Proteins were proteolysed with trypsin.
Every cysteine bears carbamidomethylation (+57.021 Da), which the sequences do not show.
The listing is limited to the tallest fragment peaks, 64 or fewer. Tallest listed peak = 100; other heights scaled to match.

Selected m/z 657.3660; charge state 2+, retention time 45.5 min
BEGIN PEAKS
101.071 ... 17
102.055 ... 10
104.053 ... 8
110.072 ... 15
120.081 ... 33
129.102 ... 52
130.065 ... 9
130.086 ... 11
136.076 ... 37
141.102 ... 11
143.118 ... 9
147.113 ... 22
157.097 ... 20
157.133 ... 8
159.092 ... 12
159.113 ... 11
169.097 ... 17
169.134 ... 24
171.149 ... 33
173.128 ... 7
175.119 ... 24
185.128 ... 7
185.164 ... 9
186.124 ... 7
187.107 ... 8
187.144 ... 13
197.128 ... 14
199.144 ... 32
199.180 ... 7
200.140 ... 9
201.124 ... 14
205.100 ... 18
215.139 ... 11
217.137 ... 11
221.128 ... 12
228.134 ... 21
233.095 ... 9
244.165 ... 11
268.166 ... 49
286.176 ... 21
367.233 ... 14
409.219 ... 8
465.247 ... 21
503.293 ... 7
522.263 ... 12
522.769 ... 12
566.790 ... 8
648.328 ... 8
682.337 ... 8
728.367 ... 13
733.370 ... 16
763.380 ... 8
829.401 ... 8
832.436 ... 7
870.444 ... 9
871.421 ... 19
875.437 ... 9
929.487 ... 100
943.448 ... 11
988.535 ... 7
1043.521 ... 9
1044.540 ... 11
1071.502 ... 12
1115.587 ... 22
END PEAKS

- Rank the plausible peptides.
  VVSVPVGEAMIGR [confident, 99%]

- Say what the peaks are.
  imm E at 102.055, imm M at 104.053, a2 at 171.149, y1 at 175.119, b2 at 199.144, b3-H2O at 268.166, b3 at 286.176, b4-H2O at 367.233, y9++ at 465.247, y7 at 733.370, y8 at 832.436, y9 at 929.487, y11 at 1115.587

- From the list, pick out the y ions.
  y1, y7, y8, y9 and y11.